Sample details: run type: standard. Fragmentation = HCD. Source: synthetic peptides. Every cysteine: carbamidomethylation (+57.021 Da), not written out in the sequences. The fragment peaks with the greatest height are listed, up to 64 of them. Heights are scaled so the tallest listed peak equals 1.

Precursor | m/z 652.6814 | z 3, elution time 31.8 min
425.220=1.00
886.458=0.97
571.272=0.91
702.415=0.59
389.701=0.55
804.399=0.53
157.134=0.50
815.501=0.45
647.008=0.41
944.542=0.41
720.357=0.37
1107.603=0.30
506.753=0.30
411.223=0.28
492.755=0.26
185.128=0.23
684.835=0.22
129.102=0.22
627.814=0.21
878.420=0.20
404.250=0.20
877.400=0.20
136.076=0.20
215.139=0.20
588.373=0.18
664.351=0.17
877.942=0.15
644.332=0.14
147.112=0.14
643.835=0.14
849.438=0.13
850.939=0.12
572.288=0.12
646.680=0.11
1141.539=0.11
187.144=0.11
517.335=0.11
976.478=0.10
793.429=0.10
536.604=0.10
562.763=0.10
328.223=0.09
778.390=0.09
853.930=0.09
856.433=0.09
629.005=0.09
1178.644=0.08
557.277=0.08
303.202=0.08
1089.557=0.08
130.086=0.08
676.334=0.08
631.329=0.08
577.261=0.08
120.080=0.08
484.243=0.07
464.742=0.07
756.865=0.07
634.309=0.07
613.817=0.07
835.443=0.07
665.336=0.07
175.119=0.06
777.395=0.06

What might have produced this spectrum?
- ALADRHNAYEINAITGVK - almost certain, 99%

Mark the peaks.
129.102 y1-H2O, 130.086 y1-NH3, 136.076 immonium Y, 147.112 y1, 157.134 a2, 185.128 b2, 187.144 int. IT-CO, 215.139 int. IT, 303.202 y3, 389.701 b7++, 404.250 y4, 425.220 b8++, 506.753 b9++, 517.335 y5, 562.763 b10-NH3++, 571.272 b10++, 588.373 y6, 627.814 b11++, 629.005 y17+++, 646.680 parent-H2O+++, 647.008 parent-NH3+++, 664.351 b6, 684.835 b12++, 702.415 y7, 720.357 b13++, 778.390 b7, 793.429 y14++, 815.501 y8, 849.438 b8, 850.939 y15++, 877.942 y16-NH3++, 886.458 y16++, 944.542 y9, 1107.603 y10, 1141.539 b10, 1178.644 y11